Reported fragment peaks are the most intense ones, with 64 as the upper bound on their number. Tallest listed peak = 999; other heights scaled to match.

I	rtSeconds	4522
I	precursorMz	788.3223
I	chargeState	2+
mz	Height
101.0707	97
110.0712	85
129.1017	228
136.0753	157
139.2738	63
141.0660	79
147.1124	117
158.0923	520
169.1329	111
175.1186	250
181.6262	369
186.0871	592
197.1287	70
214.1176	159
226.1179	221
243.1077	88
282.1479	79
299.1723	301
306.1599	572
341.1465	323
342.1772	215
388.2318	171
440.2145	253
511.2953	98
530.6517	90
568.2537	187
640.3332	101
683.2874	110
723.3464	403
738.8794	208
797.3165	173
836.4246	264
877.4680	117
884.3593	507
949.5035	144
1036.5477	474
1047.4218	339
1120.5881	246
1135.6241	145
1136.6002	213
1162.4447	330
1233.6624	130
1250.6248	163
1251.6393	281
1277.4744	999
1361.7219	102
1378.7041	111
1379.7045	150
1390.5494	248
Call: NAIDDYSNDFDMR - 0.99
Mods: none
Theoretical neutral mass: 1574.6307 Da
Mass error: -0.4 ppm
Backbone bonds with an ion: 10 of 12
Neutral mass: 1574.630 Da
Order not fixed by the main ion series: N1-A2, F10-D11
Peak identities: y10 (1277.47); b2 (186.09); y2 (306.16); a2 (158.09); y7 (884.36); y8 (1047.42); y9 (1162.44); b3 (299.17); y1 (175.12); y11 (1390.55); y4 (568.25); y6 (797.32); immonium Y (136.08); y5 (683.29); b3-NH3 (282.15)

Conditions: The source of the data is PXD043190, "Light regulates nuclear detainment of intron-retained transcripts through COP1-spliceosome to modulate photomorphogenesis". The material is from Arabidopsis thaliana. Sample conditions: genotype: DCS3 overexpression (HA tag); treatment: immunoprecipitation bait DCS3 (HA tag). The digesting enzyme was trypsin. The mass spectrometer used was Orbitrap Fusion, with HCD as the fragmentation method.